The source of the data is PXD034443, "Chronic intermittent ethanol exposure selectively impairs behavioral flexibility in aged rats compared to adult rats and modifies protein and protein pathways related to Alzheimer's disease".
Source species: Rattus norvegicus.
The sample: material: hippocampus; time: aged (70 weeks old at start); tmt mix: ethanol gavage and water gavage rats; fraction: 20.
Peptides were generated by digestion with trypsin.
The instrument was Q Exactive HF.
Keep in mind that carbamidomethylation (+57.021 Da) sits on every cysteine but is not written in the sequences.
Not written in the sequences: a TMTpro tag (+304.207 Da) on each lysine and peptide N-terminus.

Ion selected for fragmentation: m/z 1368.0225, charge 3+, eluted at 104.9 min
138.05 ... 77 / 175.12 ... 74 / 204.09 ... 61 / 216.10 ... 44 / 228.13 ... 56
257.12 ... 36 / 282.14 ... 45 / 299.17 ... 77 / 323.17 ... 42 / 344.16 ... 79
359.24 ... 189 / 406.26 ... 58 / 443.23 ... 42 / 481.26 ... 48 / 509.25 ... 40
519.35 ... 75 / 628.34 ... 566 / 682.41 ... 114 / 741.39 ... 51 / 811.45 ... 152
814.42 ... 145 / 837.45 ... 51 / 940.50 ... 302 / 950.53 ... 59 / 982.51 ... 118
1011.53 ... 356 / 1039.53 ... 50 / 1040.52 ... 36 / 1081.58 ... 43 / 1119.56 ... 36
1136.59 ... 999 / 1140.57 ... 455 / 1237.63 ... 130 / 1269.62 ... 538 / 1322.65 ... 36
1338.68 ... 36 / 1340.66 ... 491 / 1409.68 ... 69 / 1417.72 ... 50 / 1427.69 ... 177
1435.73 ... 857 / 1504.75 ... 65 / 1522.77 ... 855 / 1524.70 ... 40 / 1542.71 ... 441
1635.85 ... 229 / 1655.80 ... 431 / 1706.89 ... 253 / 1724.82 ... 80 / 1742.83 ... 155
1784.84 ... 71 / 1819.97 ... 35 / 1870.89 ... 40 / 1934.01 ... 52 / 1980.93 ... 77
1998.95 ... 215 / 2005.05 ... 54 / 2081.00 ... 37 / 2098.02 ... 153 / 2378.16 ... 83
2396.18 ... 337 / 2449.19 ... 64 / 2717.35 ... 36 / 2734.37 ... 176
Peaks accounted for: {"175.12": "y(1)", "216.10": "internal SQ", "228.13": "internal QV", "257.12": "internal QQ", "299.17": "internal QVA", "323.17": "internal PGPA", "344.16": "internal SQQ", "359.24": "y(3)", "406.26": "b(1)", "443.23": "internal SQQV", "519.35": "b(2)", "628.34": "y(6)", "682.41": "b(3)", "811.45": "b(4)", "814.42": "y(7)", "940.50": "b(5)", "982.51": "y(9)", "1011.53": "b(6)", "1039.53": "y(10)", "1119.56": "y(11)-NH3", "1136.59": "y(11)", "1140.57": "b(7)", "1237.63": "y(12)", "1269.62": "b(8)", "1322.65": "b(9)-H2O", "1338.68": "y(13)", "1340.66": "b(9)", "1409.68": "b(10)-H2O", "1417.72": "y(14)-H2O", "1427.69": "b(10)", "1435.73": "y(14)", "1504.75": "y(15)-H2O", "1522.77": "y(15)", "1524.70": "b(11)-H2O", "1542.71": "b(11)", "1635.85": "y(16)", "1655.80": "b(12)", "1706.89": "y(17)", "1724.82": "b(13)-H2O", "1742.83": "b(13)", "1819.97": "y(18)", "1870.89": "b(14)", "1934.01": "y(19)", "1980.93": "b(15)-H2O", "1998.95": "b(15)", "2005.05": "y(20)", "2081.00": "b(16)-NH3", "2098.02": "b(16)", "2378.16": "b(19)-H2O", "2396.18": "b(19)", "2449.19": "b(20)-H2O"}
Candidates: {"TLYEEAEEASDISQQVANLAISPTTPGPAWPGDALR": "near certain"}
Molecular formula: C174[13C]7H282N44[15N]2O62
Explained intensity: 93%
Backbone bonds with an ion: 31 of 35
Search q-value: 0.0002
Source protein: Neurochondrin (Ncdn, O35095)
Location: 427-462
Species: Rattus norvegicus
Precursor neutral mass: 4101.046 Da